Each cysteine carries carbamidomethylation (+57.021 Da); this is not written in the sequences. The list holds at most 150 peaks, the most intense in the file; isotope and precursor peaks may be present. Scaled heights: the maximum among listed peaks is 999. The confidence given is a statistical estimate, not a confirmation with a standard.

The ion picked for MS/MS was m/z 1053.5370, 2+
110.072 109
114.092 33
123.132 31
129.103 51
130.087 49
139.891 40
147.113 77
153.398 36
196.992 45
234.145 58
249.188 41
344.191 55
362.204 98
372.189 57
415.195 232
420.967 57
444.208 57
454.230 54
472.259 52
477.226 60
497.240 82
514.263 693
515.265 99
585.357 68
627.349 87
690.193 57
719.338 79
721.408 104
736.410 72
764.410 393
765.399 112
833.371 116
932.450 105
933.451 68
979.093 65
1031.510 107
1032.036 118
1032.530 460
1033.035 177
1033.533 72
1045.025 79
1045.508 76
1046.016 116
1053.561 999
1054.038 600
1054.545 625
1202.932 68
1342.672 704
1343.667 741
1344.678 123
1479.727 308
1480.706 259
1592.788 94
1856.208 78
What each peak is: 147.113 -> y1 +K, 234.145 -> y2 +S, 362.204 -> y3 +Q, 477.226 -> y4 +D, 719.338 -> y7 +GGQ, 833.371 -> y8 +N, 932.450 -> y9 +V, 1031.510 -> y10 +V, 1342.672 -> y13 +PDV, 1479.727 -> y14 +H, 1592.788 -> y15 +I, 415.195 -> b4, 514.263 -> b5 +V, 627.349 -> b6 +I, 764.410 -> b7 +H, 129.103 -> y1-H2O, 130.087 -> y1-NH3, 344.191 -> y3-H2O, 497.240 -> b5-NH3, 736.410 -> a7, 1045.025 -> parent-NH3^2+, 110.072 -> imm H, 515.265 -> b5 iso1, 933.451 -> y9 iso1, 1343.667 -> y13 iso1, 1344.678 -> y13 iso2
Top hit: (carb)-SLGNVIHPDVVVNGGQDQSK (prob. 0.99)
Modified residues: carbamylation on the N-terminus
Bond coverage: 12 of 19
Precursor neutral mass: 2105.059 Da

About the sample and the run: Species: Homo sapiens. Recorded for this sample: strain: HEK293T; material: cells; method: Q Exactive, data-dependent MS/MS. Enzymatic digestion was performed using trypsin. Peptide fragmentation: HCD.